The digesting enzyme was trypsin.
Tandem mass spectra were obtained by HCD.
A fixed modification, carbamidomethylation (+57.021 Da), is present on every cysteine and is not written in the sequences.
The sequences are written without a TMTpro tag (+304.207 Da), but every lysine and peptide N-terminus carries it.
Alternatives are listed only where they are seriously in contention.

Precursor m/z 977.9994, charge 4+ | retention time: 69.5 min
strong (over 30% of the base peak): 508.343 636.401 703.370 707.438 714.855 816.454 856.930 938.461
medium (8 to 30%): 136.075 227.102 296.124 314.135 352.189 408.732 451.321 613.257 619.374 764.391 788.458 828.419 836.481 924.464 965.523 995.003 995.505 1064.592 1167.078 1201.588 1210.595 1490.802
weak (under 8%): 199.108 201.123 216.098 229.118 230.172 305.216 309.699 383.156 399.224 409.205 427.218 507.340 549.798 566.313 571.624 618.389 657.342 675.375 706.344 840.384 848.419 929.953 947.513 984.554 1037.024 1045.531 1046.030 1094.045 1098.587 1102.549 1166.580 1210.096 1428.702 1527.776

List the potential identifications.
1. SSSHLPANSQDVQGYITNQSPESIVEEAQGK (99%)

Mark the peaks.
508.343 [y2], 816.454 [b5], 703.370 [b4], 636.401 [y3], 714.855 [b11²⁺], 856.930 [b14²⁺], 707.438 [y4], 938.461 [b15²⁺], 965.523 [y6], 764.391 [b12²⁺], 828.419 [b13²⁺], 296.124 [int(SPE-H2O)], 995.505 [b16²⁺ iso1], 1064.592 [y7], 451.321 [y1], 314.135 [int(SPE)], 836.481 [y5], 619.374 [y3-NH3], 995.003 [b16²⁺], 227.102 [int(PE)], 788.458 [a5], 136.075 [Y immonium], 1210.595 [b20²⁺ iso1], 1167.078 [b19²⁺ iso1], 613.257 [int(PANSQD)], 352.189 [b4²⁺], 1201.588 [b20-NH3²⁺], 408.732 [b5²⁺], 1490.802 [y11], 1046.030 [b17²⁺ iso1], 1166.580 [b19²⁺], 675.375 [a4], 566.313 [b3], 216.098 [int(SQ)], 1037.024 [b17-NH3²⁺], 427.218 [int(PESI)], 229.118 [int(VE)], 1428.702 [b11], 848.419 [b14-NH3²⁺], 1102.549 [b18²⁺], 984.554 [b7], 929.953 [b15-NH3²⁺], 549.798 [b8²⁺], 1098.587 [b8], 201.123 [int(SI)], 657.342 [b10²⁺], 1527.776 [b12], 947.513 [y6-H2O], 199.108 [int(PE-CO)], 1210.096 [b20²⁺], 1045.531 [b17²⁺], 1094.045 [b18-NH3²⁺], 618.389 [y3-H2O], 305.216 [intact tag], 706.344 [b11-NH3²⁺]

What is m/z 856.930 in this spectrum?
That peak, m/z 856.930, is b14²⁺: the first 14 residues (SSSHLPANSQDVQG), charge 2+.